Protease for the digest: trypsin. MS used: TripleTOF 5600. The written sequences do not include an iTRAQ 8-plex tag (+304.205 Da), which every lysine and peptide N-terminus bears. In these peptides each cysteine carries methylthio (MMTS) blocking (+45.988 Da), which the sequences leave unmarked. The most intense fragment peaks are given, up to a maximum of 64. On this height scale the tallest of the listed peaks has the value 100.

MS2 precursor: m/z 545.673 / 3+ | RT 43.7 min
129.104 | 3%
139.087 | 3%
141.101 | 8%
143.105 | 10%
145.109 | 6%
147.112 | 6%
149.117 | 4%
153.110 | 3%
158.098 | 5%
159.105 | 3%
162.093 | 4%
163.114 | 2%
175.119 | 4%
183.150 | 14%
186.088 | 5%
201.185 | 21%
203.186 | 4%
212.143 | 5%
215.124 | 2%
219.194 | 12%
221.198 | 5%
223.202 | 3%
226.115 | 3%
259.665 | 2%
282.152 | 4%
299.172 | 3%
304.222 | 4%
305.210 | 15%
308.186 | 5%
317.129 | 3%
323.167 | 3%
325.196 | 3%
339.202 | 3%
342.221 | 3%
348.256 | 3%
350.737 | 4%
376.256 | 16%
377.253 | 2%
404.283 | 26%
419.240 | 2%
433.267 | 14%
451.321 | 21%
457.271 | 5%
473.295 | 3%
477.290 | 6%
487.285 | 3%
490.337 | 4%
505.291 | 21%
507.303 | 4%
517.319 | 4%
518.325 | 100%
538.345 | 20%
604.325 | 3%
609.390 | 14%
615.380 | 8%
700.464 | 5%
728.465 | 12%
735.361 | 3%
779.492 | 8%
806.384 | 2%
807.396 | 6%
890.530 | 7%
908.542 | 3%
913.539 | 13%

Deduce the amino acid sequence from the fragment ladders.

Since the precursor at m/z 545.673 has charge 3+, its neutral mass is 1633.997 Da.

Series: y; read from: C-terminus; start: water plus a proton (19.018):
y1 451.321: +432.303 = K(+304.21)
y2 538.345: +87.024 = S
y3 609.390: +71.045 = A
y5 779.492: +170.102 = maybe A + V, or G + L/I; order not shown
End of the y ladder to MH+: 855.51 = a gap of unknown composition

b ladder, read from the N-terminal end, beginning with a proton (1.007):
b1 404.283: +403.276 = V with the terminal +304.21
b2 518.325: +114.042 = N
b3 615.380: +97.055 = P
b4 728.465: +113.085 = L/I
b6 913.539: +185.074 = maybe A + N, or G + Q; order not shown

Joining the ladders at b 728.465 and y 779.492: 128.05 = Q
Joining the ladders at b 913.539 and y 779.492: 57.02 = G
Joining the ladders at b 913.539 and y 609.390: 113.08 = L/I

Answer: the peptide is VNPIQGLASK, with calculated mass 1633.998 Da. The steps do not tell L from I, so the letters chosen there are not shown by the ladders.

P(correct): 99%
Ion assignments: internal QG = 186.088, internal IQG = 299.172, internal PIQ = 339.202, b1 = 404.283, y1 = 451.321, a2 = 490.337, b2 = 518.325, y2 = 538.345, y3 = 609.390, b3 = 615.380, a4 = 700.464, b4 = 728.465, y5 = 779.492, y6-NH3 = 890.530, b6 = 913.539